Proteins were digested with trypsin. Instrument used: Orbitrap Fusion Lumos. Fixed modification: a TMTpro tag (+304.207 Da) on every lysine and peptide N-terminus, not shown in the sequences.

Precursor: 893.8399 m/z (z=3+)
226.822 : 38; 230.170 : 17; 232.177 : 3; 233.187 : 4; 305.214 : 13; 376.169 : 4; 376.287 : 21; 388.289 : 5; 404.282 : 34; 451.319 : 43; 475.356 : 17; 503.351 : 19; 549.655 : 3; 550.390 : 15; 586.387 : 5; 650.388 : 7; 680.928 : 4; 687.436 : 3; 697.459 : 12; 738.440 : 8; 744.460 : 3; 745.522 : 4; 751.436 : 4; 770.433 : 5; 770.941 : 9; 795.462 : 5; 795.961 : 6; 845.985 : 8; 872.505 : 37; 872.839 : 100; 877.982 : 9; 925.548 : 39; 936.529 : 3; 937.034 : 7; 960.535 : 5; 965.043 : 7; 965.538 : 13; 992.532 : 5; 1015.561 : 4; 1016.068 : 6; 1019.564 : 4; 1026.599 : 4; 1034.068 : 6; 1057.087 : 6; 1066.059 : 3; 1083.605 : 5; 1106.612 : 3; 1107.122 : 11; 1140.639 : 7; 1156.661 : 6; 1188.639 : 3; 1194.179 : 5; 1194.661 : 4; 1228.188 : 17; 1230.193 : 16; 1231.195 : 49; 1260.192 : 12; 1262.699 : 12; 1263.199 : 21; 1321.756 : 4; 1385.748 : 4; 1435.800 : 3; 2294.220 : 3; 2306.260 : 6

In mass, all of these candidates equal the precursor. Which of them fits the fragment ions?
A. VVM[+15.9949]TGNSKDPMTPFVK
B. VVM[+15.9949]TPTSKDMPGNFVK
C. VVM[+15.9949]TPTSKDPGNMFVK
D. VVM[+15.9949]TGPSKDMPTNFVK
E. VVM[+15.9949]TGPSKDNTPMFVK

Selected: E, VVM[+15.9949]TGPSKDNTPMFVK. Matched fragment ions of the b and y series: 11 for A, 9 for B, 9 for C, 13 for D and 16 for E.

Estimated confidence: very high, 99%
Ions assigned:
872.839 p-CH4SO^3 M+1
451.319 y1
925.548 y5
872.505 p-CH4SO^3
404.282 b1
376.287 a1
503.351 b2
475.356 a2
550.390 y2
305.214 cleaved tag
965.538 y12^2 M+1
697.459 y3
877.982 b11^2
770.941 b9^2 M+1
1140.639 y7
937.034 y11^2 M+1
650.388 b3
965.043 y12^2
1016.068 y13^2 M+1
992.532 b7
770.433 b9^2
586.387 b3-CH4SO
376.169 int(PMF)
1026.599 y6
751.436 b4
1015.561 y13^2
687.436 b4-CH4SO
936.529 y11^2
744.460 b5-CH4SO